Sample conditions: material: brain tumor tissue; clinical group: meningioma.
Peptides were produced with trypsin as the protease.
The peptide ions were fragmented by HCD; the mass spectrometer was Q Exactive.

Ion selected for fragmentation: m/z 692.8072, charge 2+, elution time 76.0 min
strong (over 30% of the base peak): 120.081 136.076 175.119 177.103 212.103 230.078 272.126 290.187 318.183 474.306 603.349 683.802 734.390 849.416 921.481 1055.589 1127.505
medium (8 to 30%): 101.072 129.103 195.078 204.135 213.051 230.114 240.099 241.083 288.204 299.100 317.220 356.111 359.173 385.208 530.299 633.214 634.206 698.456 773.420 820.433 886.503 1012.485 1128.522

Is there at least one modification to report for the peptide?
No modification to report.

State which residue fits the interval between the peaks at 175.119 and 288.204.
Observed difference: 113.085. Matching residue: leucine or isoleucine (L/I). Residue mass: 113.084.

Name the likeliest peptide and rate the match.
QEDYDMESVLR
Chance of being right: 99%

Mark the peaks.
101.07: a1+; 136.08: imm(Y); 175.12: y1+; 230.11: a2+; 240.10: b2-H2O+; 241.08: b2-NH3+; 288.20: y2+; 356.11: b3-NH3+; 474.31: y4+; 603.35: y5+; 633.21: b5-H2O+; 634.21: b5-NH3+; 683.80: prec-H2O++; 734.39: y6+; 849.42: y7+; 1012.49: y8+; 1127.51: y9+

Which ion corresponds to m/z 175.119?
m/z 175.119: y1+, the last residue (R), charge 1+.

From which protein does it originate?
Serpin B9 (SERPINB9, P50453), residues 275 to 285.

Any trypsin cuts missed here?
Missed sites: 0.

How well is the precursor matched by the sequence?
The m/z should be 692.8061 in theory, so the error is +1.6 ppm.